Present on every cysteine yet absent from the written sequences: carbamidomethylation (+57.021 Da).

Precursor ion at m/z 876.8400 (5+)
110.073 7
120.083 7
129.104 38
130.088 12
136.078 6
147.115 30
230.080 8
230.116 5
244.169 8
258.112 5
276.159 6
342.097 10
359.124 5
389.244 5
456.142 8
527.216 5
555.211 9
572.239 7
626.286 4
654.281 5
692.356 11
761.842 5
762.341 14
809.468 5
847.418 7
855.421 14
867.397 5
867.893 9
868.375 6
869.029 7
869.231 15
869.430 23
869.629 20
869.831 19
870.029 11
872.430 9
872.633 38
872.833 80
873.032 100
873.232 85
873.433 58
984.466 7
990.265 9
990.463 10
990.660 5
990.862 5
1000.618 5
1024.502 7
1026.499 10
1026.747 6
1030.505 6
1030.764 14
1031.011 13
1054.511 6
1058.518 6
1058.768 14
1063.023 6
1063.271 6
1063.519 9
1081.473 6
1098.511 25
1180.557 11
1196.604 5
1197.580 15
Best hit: SFQYMYLLKDLWQKRQKQVKDNENVVNEYSSELEK
Certainty: 0.90
Lower-ranked matches: none
Modified residues: none
Chemical formula: C196H303N51O61S
Monoisotopic mass: 4379.1896 Da
Bonds covered: 9 of 34
Organism: Homo sapiens
Neutral mass: 4379.164 Da
Order not fixed by the main ion series: S1-E23, N24-V25, S30-E32
What each peak is:
  147.12 y1
  276.16 y2
  389.24 y3
  692.36 y6
  855.42 y7
  984.47 y8
  1098.51 y9
  1197.58 y10
  990.86 b23(3+)
  129.10 y1-H2O
  130.09 y1-NH3
  1180.56 y10-NH3
  359.12 int(DNE)
  120.08 immonium F
  136.08 immonium Y

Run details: Species sampled: Homo sapiens. The technique used to fragment the peptides was HCD.